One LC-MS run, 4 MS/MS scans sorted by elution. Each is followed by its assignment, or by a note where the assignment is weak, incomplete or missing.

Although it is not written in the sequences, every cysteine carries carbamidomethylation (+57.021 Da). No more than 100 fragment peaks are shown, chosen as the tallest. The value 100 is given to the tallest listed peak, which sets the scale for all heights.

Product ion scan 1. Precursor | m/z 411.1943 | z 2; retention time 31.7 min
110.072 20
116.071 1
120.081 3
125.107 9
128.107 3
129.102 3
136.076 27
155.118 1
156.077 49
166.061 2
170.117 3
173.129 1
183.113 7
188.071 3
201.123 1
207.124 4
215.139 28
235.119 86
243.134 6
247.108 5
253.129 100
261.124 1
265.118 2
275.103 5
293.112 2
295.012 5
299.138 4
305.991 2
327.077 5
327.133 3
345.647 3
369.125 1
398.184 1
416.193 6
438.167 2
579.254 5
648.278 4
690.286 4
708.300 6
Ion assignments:
156.077,y1
253.129,y2
416.193,y3
579.254,y4
243.134,b2
235.119,y2-H2O
398.184,y3-H2O
648.278,y5-H2O
128.107,a1
215.139,a2
261.124,internal YP
299.138,internal YY-CO
327.133,internal YY
110.072,immonium H
136.076,immonium Y
Best match: (ac)-LSYYPH
Conf.: probable, 95%
Formula: C40H52N8O11

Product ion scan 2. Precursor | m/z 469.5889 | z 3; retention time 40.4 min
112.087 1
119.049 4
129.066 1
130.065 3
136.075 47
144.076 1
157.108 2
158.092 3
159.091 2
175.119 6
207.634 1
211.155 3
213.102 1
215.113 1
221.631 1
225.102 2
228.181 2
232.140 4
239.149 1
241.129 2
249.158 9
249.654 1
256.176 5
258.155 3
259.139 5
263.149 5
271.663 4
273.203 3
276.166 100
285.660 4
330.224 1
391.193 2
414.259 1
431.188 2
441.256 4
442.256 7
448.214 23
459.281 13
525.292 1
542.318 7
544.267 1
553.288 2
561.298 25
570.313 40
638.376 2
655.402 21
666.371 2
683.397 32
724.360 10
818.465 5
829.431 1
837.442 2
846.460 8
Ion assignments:
175.119,y1
276.166,y2
391.193,y3
448.214,y4
561.298,y5
724.360,y6
837.442,y7
256.176,b2
442.256,b3
221.631,b3++
570.313,b4
285.660,b4++
683.397,b5
846.460,b6
157.108,y1-H2O
158.092,y1-NH3
258.155,y2-H2O
259.139,y2-NH3
431.188,y4-NH3
544.267,y5-NH3
239.149,b2-NH3
553.288,b4-NH3
666.371,b5-NH3
829.431,b6-NH3
228.181,a2
414.259,a3
542.318,a4
655.402,a5
818.465,a6
112.087,immonium R-NH3
136.075,immonium Y
159.091,immonium W
Best match: RVWQLYIGDTR
Conf.: confident, 99%
Formula: C64H99N19O17

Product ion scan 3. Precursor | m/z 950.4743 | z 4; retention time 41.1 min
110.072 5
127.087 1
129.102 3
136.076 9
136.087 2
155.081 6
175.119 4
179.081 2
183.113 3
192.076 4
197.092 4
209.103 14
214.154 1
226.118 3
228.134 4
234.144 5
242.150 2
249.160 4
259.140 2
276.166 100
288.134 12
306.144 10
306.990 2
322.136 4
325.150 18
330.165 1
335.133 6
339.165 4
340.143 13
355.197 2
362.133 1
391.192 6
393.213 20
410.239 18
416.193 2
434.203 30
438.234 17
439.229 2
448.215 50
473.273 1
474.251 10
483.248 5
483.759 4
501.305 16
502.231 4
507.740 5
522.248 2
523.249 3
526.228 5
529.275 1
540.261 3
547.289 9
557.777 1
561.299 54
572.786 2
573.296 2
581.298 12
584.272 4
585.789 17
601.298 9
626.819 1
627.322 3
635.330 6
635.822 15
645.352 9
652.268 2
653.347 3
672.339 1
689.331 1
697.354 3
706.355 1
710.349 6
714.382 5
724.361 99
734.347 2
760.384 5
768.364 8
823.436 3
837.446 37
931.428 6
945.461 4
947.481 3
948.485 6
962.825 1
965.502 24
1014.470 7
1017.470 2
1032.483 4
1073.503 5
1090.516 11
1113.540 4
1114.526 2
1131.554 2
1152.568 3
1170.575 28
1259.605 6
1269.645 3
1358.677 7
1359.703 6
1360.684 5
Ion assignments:
175.119,y1
276.166,y2
391.192,y3
448.215,y4
561.299,y5
724.361,y6
837.446,y7
965.502,y8
945.461,b26+++
259.140,y2-NH3
706.355,y6-H2O
948.485,y8-NH3
474.251,y8-H2O++
214.154,internal QL-CO
228.134,internal GVA
242.150,internal QL
136.076,immonium Y
Best match: YRTRSLGVAAEGLPDQ(deam)YADGEAARVWQLYIGDTR
Conf.: possible, 45%
Not ruled out: YRTRSLGVAAEGLPDQYADGEAARVWQ(deam)LYIGDTR [unlikely, 10%]
Localization is not certain.

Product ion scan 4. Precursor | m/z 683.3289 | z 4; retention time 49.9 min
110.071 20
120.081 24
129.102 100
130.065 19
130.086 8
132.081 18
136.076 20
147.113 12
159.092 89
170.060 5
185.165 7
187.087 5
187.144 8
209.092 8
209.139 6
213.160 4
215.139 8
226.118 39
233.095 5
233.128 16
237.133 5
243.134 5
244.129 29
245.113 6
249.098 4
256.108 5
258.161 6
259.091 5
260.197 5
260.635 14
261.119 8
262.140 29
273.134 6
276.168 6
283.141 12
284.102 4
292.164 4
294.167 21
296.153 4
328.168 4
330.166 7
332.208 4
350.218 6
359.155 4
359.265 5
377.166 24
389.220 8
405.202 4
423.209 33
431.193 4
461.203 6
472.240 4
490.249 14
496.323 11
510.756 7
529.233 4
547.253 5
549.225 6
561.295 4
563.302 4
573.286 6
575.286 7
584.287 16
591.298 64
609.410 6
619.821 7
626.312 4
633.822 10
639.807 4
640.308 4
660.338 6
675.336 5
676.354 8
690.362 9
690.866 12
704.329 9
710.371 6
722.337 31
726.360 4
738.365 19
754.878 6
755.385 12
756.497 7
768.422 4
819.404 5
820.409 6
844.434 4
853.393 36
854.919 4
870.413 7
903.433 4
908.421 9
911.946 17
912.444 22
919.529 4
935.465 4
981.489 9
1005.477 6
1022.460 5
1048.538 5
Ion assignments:
262.140,y2
377.166,y3
490.249,y4
722.337,y6
908.421,y7
1022.460,y8
547.253,y9++
294.167,b2
423.209,b3
260.635,b4++
591.298,b5
296.153,b5++
738.365,b6
853.393,b7
981.489,b8
584.287,b9++
633.822,b10++
690.362,b11++
754.878,b12++
819.404,b13++
854.919,b14++
911.946,b15++
244.129,y2-H2O
245.113,y2-NH3
359.155,y3-H2O
472.240,y4-H2O
704.329,y6-H2O
405.202,b3-H2O
573.286,b5-H2O
575.286,b9-H2O++
903.433,b15-NH3++
563.302,a5
710.371,a6
185.165,internal VI-CO
187.144,internal TL-CO
213.160,internal VI
215.139,internal TL
233.095,internal MT
243.134,internal IE
259.091,internal EE
330.166,internal TLD
431.193,internal PAFD
461.203,internal MTLD
110.071,immonium H
120.081,immonium F
159.092,immonium W
690.866,b11++ iso1
912.444,b15++ iso1
Best match: RHEPAFDKWVIEEANWMTLDKD
Conf.: confident, 99%
Formula: C123H180N32O37S

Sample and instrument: The sample under study is from Homo sapiens. The spectra were recorded with HCD fragmentation.